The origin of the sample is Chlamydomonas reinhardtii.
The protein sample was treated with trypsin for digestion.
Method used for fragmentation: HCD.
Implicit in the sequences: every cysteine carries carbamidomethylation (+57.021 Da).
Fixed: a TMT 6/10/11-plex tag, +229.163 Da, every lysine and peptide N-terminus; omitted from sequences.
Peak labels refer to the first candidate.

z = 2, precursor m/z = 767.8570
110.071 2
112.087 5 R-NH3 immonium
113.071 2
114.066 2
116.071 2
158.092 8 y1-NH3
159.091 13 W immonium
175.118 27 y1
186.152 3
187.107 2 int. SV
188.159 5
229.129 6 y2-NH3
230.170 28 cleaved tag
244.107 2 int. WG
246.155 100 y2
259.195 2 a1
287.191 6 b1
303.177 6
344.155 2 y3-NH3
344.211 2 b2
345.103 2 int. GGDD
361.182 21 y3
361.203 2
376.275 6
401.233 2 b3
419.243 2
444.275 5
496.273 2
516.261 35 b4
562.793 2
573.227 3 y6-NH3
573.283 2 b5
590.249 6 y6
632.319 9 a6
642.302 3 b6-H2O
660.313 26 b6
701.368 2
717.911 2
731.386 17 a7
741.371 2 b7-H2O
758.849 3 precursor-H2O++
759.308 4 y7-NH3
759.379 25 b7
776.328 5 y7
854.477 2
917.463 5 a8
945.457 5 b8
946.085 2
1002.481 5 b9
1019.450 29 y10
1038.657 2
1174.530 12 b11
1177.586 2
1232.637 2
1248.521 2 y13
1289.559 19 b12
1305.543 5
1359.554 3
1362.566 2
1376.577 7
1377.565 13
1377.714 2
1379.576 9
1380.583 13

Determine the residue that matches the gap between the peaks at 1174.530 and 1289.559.
A difference of 115.029 is observed; it matches aspartate (D), residue mass 115.027.

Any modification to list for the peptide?
Nope.

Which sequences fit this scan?
GGGDGSVWGGDDAR [0.99]

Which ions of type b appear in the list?
b1, b2, b3, b4, b5, b6, b7, b8, b9, b11 and b12.

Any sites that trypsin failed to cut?
The peptide contains none.

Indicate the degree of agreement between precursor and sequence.
Error in ppm: -1.1 (calculated m/z 767.8578).